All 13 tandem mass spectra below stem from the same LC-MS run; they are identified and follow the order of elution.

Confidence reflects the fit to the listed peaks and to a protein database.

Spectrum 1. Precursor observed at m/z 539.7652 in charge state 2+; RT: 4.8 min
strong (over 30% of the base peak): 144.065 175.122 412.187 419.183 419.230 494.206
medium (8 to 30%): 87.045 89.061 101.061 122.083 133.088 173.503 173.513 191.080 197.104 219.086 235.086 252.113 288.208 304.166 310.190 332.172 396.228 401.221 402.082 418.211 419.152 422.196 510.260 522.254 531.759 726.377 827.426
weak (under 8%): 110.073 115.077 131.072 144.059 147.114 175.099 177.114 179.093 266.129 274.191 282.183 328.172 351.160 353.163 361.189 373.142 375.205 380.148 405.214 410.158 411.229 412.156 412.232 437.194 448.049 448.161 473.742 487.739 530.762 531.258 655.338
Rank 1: NHTAHNQTR - 0.98
Molecular formula: C42H67N19O15 | Backbone bonds with an ion: 4 of 8 | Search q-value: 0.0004 | Neutral mass: 1077.516 Da
What each peak is: 175.122 is y1, 655.338 is y5, 328.172 is y5++, 726.377 is y6, 827.426 is y7, 252.113 is b2, 353.163 is b3, 405.214 is y7-H2O++, 473.742 is y8-H2O++, 235.086 is b2-NH3, 530.762 is precursor-H2O++, 531.258 is precursor-NH3++, 110.073 is imm. H, 531.759 is precursor-NH3++ iso1

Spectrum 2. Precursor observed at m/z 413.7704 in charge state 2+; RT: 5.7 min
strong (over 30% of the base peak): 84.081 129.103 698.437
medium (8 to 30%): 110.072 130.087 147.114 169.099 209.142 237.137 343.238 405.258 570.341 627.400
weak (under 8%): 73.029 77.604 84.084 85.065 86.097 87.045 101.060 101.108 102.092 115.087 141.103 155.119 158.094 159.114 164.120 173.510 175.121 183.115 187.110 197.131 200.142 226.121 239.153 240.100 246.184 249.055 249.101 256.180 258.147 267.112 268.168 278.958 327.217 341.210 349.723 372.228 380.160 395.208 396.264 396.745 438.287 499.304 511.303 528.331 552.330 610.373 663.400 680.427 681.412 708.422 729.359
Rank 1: KAVRPQK - 0.99
Molecular formula: C36H67N13O9 | Backbone bonds with an ion: 5 of 6 | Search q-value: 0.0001 | Neutral mass: 825.526 Da
What each peak is: 147.114 is y1, 372.228 is y3, 528.331 is y4, 627.400 is y5, 698.437 is y6, 349.723 is y6++, 200.142 is b2, 680.427 is b6, 129.103 is y1-H2O, 130.087 is y1-NH3, 258.147 is y2-NH3, 511.303 is y4-NH3, 610.373 is y5-NH3, 681.412 is y6-NH3, 341.210 is y6-NH3++, 183.115 is b2-NH3, 438.287 is b4-NH3, 663.400 is b6-NH3, 101.108 is a1, 405.258 is precursor-NH3++, 327.217 is int AVR, 84.081 is imm. K-NH3

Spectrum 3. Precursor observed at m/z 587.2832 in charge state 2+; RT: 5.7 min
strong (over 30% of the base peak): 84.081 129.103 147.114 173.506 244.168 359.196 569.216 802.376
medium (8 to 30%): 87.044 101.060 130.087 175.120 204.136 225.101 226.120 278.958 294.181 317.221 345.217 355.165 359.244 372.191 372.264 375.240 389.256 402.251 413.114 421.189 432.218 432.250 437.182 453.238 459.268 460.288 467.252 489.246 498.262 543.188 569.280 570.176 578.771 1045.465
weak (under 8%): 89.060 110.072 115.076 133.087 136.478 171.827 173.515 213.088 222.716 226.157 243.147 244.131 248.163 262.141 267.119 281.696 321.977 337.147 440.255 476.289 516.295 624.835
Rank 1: KNEPESGNNGK - 0.99
Molecular formula: C46H76N16O20 | Backbone bonds with an ion: 6 of 10 | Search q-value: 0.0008 | Neutral mass: 1172.552 Da
What each peak is: 147.114 is y1, 204.136 is y2, 489.246 is y5, 802.376 is y8, 1045.465 is y10, 243.147 is b2, 372.191 is b3, 129.103 is y1-H2O, 130.087 is y1-NH3, 226.120 is b2-NH3, 355.165 is b3-NH3, 578.771 is precursor-NH3++, 84.081 is imm. K-NH3

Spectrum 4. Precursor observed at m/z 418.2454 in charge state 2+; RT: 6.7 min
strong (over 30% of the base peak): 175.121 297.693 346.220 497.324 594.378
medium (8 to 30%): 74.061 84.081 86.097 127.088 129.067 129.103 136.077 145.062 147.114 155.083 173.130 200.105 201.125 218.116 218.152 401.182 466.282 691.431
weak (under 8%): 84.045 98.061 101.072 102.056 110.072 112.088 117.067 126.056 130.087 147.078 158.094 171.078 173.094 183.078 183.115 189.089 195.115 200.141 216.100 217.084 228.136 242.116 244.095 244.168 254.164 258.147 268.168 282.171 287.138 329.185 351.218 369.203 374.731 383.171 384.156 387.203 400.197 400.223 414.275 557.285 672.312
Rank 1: SGPPPRPK - 0.99
Molecular formula: C37H62N12O10 | Backbone bonds with an ion: 6 of 7 | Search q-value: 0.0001 | Neutral mass: 834.476 Da
What each peak is: 147.114 is y1, 244.168 is y2, 497.324 is y4, 594.378 is y5, 297.693 is y5++, 691.431 is y6, 346.220 is y6++, 374.731 is y7++, 145.062 is b2, 242.116 is b3, 129.103 is y1-H2O, 130.087 is y1-NH3, 117.067 is a2, 351.218 is int PPR, 84.081 is imm. K-NH3, 112.088 is imm. R-NH3

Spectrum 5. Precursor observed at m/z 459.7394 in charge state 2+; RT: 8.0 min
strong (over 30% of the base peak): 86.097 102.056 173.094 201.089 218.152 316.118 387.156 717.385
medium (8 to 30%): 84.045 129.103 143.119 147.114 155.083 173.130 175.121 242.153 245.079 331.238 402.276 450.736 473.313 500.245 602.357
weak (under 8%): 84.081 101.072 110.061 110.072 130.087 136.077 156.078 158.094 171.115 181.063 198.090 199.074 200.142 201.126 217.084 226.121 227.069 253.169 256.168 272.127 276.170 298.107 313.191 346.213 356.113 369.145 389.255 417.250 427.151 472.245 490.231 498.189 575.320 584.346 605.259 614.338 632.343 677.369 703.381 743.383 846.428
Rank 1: QSAGDALTR - 0.90
Molecular formula: C36H63N13O15 | Backbone bonds with an ion: 6 of 8 | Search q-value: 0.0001 | Neutral mass: 917.464 Da
What each peak is: 175.121 is y1, 276.170 is y2, 389.255 is y3, 575.320 is y5, 632.343 is y6, 703.381 is y7, 158.094 is y1-NH3, 614.338 is y6-H2O, 198.090 is b2-H2O, 199.074 is b2-NH3, 101.072 is a1, 450.736 is precursor-H2O++, 84.045 is imm. Q-NH3, 86.097 is imm. L/I
Probably co-isolated: AEDEAALAK, charge 2, m/z 459.24; its peaks: 147.114 is y1, 201.089 is b2, 218.152 is y2, 316.118 is b3, 331.238 is y3, 402.276 is y4, 473.313 is y5, 602.357 is y6, 717.385 is y7, 846.428 is y8

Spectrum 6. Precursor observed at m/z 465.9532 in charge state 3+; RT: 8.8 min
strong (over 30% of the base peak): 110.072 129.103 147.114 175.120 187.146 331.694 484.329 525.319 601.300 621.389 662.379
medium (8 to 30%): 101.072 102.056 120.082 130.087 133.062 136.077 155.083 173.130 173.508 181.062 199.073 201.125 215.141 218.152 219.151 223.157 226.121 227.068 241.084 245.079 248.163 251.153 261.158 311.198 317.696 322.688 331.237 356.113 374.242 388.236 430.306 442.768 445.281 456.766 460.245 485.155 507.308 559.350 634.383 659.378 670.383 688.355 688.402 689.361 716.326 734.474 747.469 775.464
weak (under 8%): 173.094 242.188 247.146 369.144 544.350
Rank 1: RAPVTHIHPLVR - 0.90
Molecular formula: C63H106N22O14 | Backbone bonds with an ion: 5 of 11 | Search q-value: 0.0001 | Neutral mass: 1394.838 Da
What each peak is: 175.120 is y1, 484.329 is y4, 621.389 is y5, 311.198 is y5++, 734.474 is y6, 525.319 is b5, 662.379 is b6, 331.694 is b6++, 775.464 is b7, 388.236 is b7++, 456.766 is b8++, 507.308 is b5-H2O, 322.688 is b6-H2O++, 634.383 is a6, 747.469 is a7, 110.072 is imm. H

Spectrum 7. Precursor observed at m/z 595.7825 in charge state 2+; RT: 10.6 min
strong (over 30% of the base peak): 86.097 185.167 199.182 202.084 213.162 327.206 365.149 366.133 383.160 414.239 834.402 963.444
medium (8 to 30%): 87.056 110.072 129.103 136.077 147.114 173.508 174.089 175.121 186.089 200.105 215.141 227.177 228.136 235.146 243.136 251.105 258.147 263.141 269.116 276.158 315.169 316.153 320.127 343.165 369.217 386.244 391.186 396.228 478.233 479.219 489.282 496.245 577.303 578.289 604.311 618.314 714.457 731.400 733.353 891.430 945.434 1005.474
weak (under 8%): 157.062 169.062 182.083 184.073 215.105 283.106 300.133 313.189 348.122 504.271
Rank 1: ANNC(cam)INLDEK - 0.90
Molecular formula: C47H79N15O19S | Backbone bonds with an ion: 8 of 9 | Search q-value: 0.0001 | Neutral mass: 1189.550 Da
What each peak is: 147.114 is y1, 276.158 is y2, 391.186 is y3, 504.271 is y4, 618.314 is y5, 731.400 is y6, 891.430 is y7, 1005.474 is y8, 186.089 is b2, 300.133 is b3, 129.103 is y1-H2O, 258.147 is y2-H2O, 169.062 is b2-NH3, 283.106 is b3-NH3, 86.097 is imm. L/I, 87.056 is imm. N

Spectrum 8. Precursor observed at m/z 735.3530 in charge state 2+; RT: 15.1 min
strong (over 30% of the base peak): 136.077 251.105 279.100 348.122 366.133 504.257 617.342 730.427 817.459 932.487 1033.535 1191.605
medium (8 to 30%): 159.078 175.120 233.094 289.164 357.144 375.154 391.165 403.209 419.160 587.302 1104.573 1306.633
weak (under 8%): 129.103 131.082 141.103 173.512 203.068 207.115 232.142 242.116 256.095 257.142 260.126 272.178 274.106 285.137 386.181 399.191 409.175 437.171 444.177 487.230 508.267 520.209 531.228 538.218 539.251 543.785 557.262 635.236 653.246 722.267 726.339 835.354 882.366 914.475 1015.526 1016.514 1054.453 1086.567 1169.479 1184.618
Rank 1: YDSATDSLLTNGGR - 0.99
Molecular formula: C60H96N18O25 | Backbone bonds with an ion: 13 of 13 | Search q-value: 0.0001 | Neutral mass: 1468.691 Da
What each peak is: 175.120 is y1, 232.142 is y2, 289.164 is y3, 403.209 is y4, 504.257 is y5, 617.342 is y6, 730.427 is y7, 817.459 is y8, 932.487 is y9, 1033.535 is y10, 1104.573 is y11, 1191.605 is y12, 1306.633 is y13, 279.100 is b2, 366.133 is b3, 437.171 is b4, 538.218 is b5, 653.246 is b6, 386.181 is y4-NH3, 487.230 is y5-NH3, 914.475 is y9-H2O, 1015.526 is y10-H2O, 1016.514 is y10-NH3, 508.267 is y10-H2O++, 1086.567 is y11-H2O, 543.785 is y11-H2O++, 587.302 is y12-H2O++, 348.122 is b3-H2O, 419.160 is b4-H2O, 520.209 is b5-H2O, 635.236 is b6-H2O, 722.267 is b7-H2O, 835.354 is b8-H2O, 251.105 is a2, 409.175 is a4, 131.082 is int SA-CO, 159.078 is int SA, 203.068 is int DS, 242.116 is int SAT-H2O, 256.095 is int DSA-H2O, 260.126 is int SAT, 274.106 is int DSA, 375.154 is int DSAT, 136.077 is imm. Y

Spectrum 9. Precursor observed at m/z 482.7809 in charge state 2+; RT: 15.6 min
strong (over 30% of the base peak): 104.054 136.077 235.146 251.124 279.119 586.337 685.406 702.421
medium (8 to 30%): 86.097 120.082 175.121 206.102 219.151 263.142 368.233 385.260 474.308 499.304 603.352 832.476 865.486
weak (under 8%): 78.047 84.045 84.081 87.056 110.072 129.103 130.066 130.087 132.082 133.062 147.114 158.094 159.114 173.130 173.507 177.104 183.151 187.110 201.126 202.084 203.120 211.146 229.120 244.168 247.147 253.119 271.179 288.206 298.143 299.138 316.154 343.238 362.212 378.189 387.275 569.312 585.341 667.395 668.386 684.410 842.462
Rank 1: VYVESVLR - 0.99
Molecular formula: C44H73N11O13 | Backbone bonds with an ion: 7 of 7 | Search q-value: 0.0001 | Neutral mass: 963.547 Da
What each peak is: 175.121 is y1, 288.206 is y2, 387.275 is y3, 474.308 is y4, 603.352 is y5, 702.421 is y6, 865.486 is y7, 263.142 is b2, 362.212 is b3, 158.094 is y1-NH3, 271.179 is y2-NH3, 585.341 is y5-H2O, 684.410 is y6-H2O, 235.146 is a2, 298.143 is int VES-H2O, 316.154 is int VES, 84.045 is imm. E-H2O, 86.097 is imm. L/I, 136.077 is imm. Y

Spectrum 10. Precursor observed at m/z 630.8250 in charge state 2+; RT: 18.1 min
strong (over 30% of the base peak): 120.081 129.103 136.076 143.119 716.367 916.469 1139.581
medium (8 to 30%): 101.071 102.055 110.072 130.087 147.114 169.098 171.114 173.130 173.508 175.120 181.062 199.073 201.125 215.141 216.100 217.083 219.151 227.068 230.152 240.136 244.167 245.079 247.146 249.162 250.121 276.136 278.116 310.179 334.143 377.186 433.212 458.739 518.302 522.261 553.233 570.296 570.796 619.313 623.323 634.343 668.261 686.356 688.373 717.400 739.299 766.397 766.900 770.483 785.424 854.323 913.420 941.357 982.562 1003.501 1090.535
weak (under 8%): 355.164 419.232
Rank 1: GISSPMLMEAPK - 0.99
Molecular formula: C54H93N13O17S2 | Backbone bonds with an ion: 7 of 11 | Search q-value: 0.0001 | Neutral mass: 1259.635 Da
What each peak is: 147.114 is y1, 244.167 is y2, 688.373 is y6, 916.469 is y8, 458.739 is y8++, 1003.501 is y9, 1090.535 is y10, 171.114 is b2, 686.356 is b7, 129.103 is y1-H2O, 130.087 is y1-NH3, 240.136 is b3-H2O, 143.119 is a2, 230.152 is a3, 102.055 is imm. E

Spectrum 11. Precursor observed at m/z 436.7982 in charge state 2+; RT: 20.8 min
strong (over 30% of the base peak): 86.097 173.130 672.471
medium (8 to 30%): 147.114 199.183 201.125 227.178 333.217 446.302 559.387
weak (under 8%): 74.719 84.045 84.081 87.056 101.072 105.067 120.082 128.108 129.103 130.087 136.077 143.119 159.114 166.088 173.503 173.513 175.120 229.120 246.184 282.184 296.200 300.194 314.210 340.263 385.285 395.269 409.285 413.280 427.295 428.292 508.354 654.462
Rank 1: SILLLSVK - 0.99
Molecular formula: C41H77N9O11 | Backbone bonds with an ion: 6 of 7 | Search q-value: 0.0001 | Neutral mass: 871.582 Da
What each peak is: 147.114 is y1, 246.184 is y2, 333.217 is y3, 446.302 is y4, 559.387 is y5, 672.471 is y6, 201.125 is b2, 314.210 is b3, 427.295 is b4, 129.103 is y1-H2O, 130.087 is y1-NH3, 428.292 is y4-H2O, 654.462 is y6-H2O, 296.200 is b3-H2O, 409.285 is b4-H2O, 173.130 is a2, 199.183 is int IL-CO, 227.178 is int IL, 282.184 is int LSV-H2O, 300.194 is int LSV, 340.263 is int ILL, 413.280 is int LLSV, 84.081 is imm. K-NH3, 86.097 is imm. L/I

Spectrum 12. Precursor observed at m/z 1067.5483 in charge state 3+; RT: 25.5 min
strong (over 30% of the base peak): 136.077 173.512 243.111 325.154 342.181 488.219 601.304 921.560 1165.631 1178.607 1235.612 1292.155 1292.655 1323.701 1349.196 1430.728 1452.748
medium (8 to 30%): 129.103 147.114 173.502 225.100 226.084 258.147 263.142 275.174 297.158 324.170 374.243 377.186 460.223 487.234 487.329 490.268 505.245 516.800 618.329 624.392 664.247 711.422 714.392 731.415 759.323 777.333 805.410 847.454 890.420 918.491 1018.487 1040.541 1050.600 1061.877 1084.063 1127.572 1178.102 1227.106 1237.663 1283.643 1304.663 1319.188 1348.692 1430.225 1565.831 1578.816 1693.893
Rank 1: QNVYLLDTSSSADIQLESADEPISHIVQK - 0.99
Molecular formula: C138H222N36O51 | Backbone bonds with an ion: 22 of 28 | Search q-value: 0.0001 | Neutral mass: 3199.623 Da
What each peak is: 147.114 is y1, 275.174 is y2, 374.243 is y3, 487.329 is y4, 624.392 is y5, 711.422 is y6, 921.560 is y8, 1050.600 is y9, 1165.631 is y10, 1323.701 is y12, 1452.748 is y13, 1565.831 is y14, 1693.893 is y15, 847.454 is y15++, 1040.541 is y19++, 1084.063 is y20++, 1127.572 is y21++, 1178.102 is y22++, 1235.612 is y23++, 1292.155 is y24++, 1348.692 is y25++, 1430.225 is y26++, 243.111 is b2, 342.181 is b3, 505.245 is b4, 618.329 is b5, 731.415 is b6, 129.103 is y1-H2O, 258.147 is y2-NH3, 516.800 is y9-H2O++, 1227.106 is y23-NH3++, 1283.643 is y24-NH3++, 225.100 is b2-H2O, 226.084 is b2-NH3, 324.170 is b3-H2O, 325.154 is b3-NH3, 487.234 is b4-H2O, 488.219 is b4-NH3, 601.304 is b5-NH3, 714.392 is b6-NH3, 1061.877 is precursor-NH3+++, 263.142 is int VY, 377.186 is int NVY, 490.268 is int NVYL, 136.077 is imm. Y, 1178.607 is y22++ iso1, 1292.655 is y24++ iso1, 1349.196 is y25++ iso1, 1430.728 is y26++ iso1

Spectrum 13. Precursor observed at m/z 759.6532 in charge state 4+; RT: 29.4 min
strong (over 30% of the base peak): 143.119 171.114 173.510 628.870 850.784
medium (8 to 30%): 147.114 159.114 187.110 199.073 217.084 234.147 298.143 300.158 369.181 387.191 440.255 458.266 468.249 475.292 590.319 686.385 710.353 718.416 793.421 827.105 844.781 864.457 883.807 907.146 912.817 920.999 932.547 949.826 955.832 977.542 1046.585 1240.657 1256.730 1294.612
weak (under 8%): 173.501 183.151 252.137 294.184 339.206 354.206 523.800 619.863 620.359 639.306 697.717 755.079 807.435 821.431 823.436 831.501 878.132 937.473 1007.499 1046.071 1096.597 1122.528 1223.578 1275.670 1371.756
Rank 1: GLESVATDATHLLNNQDPLNTIKDQLSK - 0.99
Molecular formula: C129H215N37O47 | Backbone bonds with an ion: 23 of 27 | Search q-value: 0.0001 | Neutral mass: 3034.584 Da
What each peak is: 147.114 is y1, 234.147 is y2, 475.292 is y4, 590.319 is y5, 718.416 is y6, 831.501 is y7, 932.547 is y8, 1046.585 is y9, 523.800 is y9++, 1256.730 is y11, 628.870 is y11++, 1371.756 is y12, 686.385 is y12++, 807.435 is y14++, 864.457 is y15++, 920.999 is y16++, 977.542 is y17++, 1046.071 is y18++, 697.717 is y18+++, 1096.597 is y19++, 755.079 is y20+++, 793.421 is y21+++, 827.105 is y22+++, 1275.670 is y23++, 850.784 is y23+++, 883.807 is y24+++, 912.817 is y25+++, 955.832 is y26+++, 171.114 is b2, 300.158 is b3, 387.191 is b4, 458.266 is y4-NH3, 619.863 is y11-H2O++, 620.359 is y11-NH3++, 369.181 is b4-H2O, 468.249 is b5-H2O, 143.119 is a2, 159.114 is int SV-CO, 187.110 is int SV, 199.073 is int ES-H2O, 217.084 is int ES

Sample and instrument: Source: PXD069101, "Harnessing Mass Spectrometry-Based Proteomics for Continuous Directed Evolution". organism=Saccharomyces cerevisiae. Yeast OrthoRep populations carrying the Arabidopsis methionine synthases AtMS1 or AtMS2 were continuously evolved under rising selenomethionine in methionine-free medium. Label-free untargeted proteomics compared evolved with unevolved (starter) populations of each enzyme to assess target enzyme abundance and host methionine metabolic adaptation. Conditions of this sample: method: nano C18 LC, Orbitrap Fusion DDA, label-free. Digest: trypsin. MS/MS fragmentation: HCD.